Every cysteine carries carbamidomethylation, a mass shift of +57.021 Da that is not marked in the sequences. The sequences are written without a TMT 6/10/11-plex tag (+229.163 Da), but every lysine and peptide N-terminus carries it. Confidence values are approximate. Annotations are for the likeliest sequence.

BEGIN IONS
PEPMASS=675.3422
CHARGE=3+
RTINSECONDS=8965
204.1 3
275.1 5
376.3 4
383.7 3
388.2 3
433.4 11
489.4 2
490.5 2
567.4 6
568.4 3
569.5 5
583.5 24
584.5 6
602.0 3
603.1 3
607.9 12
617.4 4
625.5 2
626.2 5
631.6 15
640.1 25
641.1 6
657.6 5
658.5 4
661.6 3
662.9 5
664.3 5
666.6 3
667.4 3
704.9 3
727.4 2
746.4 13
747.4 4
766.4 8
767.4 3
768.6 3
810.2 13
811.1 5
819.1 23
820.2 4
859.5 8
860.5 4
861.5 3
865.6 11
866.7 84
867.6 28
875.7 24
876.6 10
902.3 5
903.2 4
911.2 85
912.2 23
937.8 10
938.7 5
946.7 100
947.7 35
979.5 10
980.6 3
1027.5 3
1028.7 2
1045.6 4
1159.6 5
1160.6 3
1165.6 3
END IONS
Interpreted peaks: 204.1 = y2+ | 275.1 = y3+ | 388.2 = y4+ | 433.4 = b5++ | 583.5 = b7++ | 617.4 = y6+ | 640.1 = b8++ | 746.4 = y7+ | 747.4 = y7+ M+1 | 766.4 = b4+ | 767.4 = b4+ M+1 | 810.2 = b11-H2O++ | 819.1 = b11++ | 859.5 = y8+ | 860.5 = y8+ M+1 | 865.6 = b5+ | 866.7 = b12-H2O++ | 875.7 = b12++ | 911.2 = b13++ | 937.8 = b14-H2O++ | 946.7 = b14++ | 979.5 = b6+ | 980.6 = b6+ M+1 | 1027.5 = y9-H2O+ | 1045.6 = y9+ | 1159.6 = y10+ | 1160.6 = y10+ M+1 | 1165.6 = b7+
Match: VCNYVNWIQ[Deamidated]QTIAAN, fair, 75%; alternatively VCNYVNWIQQ[Deamidated]TIAAN, speculative, 15%
The peaks do not settle the modification site.

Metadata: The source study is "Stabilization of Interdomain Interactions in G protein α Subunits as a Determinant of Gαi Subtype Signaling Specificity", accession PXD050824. Species of origin: Homo sapiens. On-bead tryptic digestion of proximity-labeled proteins, TMT 11-plex labeling, high-pH reversed-phase fractionation into eight fractions; nanoLC C18 50 cm, Orbitrap Fusion with multinotch SPS-MS3 quantitation. Proteolysis: trypsin. Spectra were acquired by CID fragmentation; the instrument was Orbitrap Fusion. Fragment masses are of low resolution, good to about 0.5 m/z.